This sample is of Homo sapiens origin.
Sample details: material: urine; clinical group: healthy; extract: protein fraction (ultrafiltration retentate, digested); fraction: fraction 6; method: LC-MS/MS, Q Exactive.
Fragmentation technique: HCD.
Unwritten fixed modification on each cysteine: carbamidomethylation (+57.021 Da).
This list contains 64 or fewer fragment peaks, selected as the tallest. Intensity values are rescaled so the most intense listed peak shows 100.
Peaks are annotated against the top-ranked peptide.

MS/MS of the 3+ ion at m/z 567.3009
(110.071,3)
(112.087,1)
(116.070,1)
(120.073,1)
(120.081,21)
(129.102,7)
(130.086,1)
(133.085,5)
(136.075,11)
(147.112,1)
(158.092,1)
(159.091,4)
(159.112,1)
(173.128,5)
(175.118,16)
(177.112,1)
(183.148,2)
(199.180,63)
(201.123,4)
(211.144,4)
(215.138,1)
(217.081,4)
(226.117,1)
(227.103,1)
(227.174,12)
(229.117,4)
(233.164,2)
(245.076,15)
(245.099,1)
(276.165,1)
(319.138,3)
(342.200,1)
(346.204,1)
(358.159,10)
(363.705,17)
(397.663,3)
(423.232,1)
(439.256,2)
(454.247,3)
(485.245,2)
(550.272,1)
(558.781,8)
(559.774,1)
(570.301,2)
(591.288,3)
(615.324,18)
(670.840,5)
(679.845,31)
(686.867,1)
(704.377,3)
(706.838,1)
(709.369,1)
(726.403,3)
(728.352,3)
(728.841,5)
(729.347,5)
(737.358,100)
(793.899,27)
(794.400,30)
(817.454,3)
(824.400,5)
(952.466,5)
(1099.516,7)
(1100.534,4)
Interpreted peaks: y1+ at 175.118, y2+ at 276.165, y3+ at 423.232, y4+ at 570.301, y5+ at 726.403, y5++ at 363.705, y7++ at 485.245, y8++ at 558.781, y9++ at 615.324, y10++ at 679.845, y11++ at 737.358, y12++ at 793.899, b2+ at 227.174, b3+ at 342.200, y1-NH3+ at 158.092, y5-NH3+ at 709.369, y6-NH3+ at 824.400, y7-NH3+ at 952.466, y8-NH3++ at 550.272, y10-H2O++ at 670.840, y11-H2O++ at 728.352, y11-NH3++ at 728.841, a2+ at 199.180, internal ID-CO at 201.123, internal DE-CO at 217.081, internal ID at 229.117, internal DE at 245.076, internal IDE at 358.159, imm(R-NH3) at 112.087, imm(F) at 120.081, y11-NH3++ isotope at 729.347, y12++ isotope at 794.400
Peptide call: IIDELFQDRFFTR (0.99)
Mods: none; Chemical formula: C79H118N20O22; Mass error: +4.7 ppm; From protein: Clusterin (CLU, P10909); Position in protein: 186-198; Neutral mass: 1698.881 Da